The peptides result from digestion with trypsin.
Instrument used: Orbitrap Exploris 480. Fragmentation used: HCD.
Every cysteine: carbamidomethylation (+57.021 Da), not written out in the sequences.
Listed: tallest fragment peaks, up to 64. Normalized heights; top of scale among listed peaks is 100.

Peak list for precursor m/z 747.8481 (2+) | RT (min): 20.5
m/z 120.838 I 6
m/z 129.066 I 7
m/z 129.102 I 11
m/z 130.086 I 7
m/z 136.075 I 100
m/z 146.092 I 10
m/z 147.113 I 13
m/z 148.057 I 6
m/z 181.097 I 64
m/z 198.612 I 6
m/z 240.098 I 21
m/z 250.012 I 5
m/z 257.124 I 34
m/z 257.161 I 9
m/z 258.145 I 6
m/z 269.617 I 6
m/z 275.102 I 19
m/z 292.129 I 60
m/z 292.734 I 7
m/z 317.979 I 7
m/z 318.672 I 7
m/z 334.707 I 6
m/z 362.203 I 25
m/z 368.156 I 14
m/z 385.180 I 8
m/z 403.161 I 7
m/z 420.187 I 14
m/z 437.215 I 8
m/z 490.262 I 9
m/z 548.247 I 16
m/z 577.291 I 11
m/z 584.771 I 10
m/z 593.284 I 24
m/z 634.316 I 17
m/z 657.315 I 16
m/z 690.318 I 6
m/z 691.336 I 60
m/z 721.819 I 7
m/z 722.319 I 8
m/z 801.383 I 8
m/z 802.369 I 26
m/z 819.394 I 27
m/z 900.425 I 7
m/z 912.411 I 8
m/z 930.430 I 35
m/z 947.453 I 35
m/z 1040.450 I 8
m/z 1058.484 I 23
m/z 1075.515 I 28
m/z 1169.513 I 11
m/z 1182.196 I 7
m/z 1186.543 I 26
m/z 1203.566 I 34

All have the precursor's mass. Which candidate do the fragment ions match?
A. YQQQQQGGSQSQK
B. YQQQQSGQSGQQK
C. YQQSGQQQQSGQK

Answer A: YQQQQQGGSQSQK. Matched fragment ions of the b and y series: 13 for A, 8 for B and 5 for C.

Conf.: 0.99
Fragment matches:
| m/z | ion |
|---|---|
| 129.10 | y1-H2O |
| 130.09 | y1-NH3 |
| 136.08 | imm(Y) |
| 147.11 | y1 |
| 257.12 | internal QQ |
| 257.16 | y2-H2O |
| 258.15 | y2-NH3 |
| 275.10 | b2-NH3 |
| 292.13 | b2 |
| 362.20 | y3 |
| 385.18 | internal QQQ |
| 403.16 | b3-NH3 |
| 420.19 | b3 |
| 490.26 | y4 |
| 548.25 | b4 |
| 577.29 | y5 |
| 593.28 | y11-H2O^2+ |
| 634.32 | y6 |
| 657.32 | y12-H2O^2+ |
| 691.34 | y7 |
| 801.38 | y8-H2O |
| 802.37 | y8-NH3 |
| 819.39 | y8 |
| 930.43 | y9-NH3 |
| 947.45 | y9 |
| 1058.48 | y10-NH3 |
| 1075.52 | y10 |
| 1186.54 | y11-NH3 |
| 1203.57 | y11 |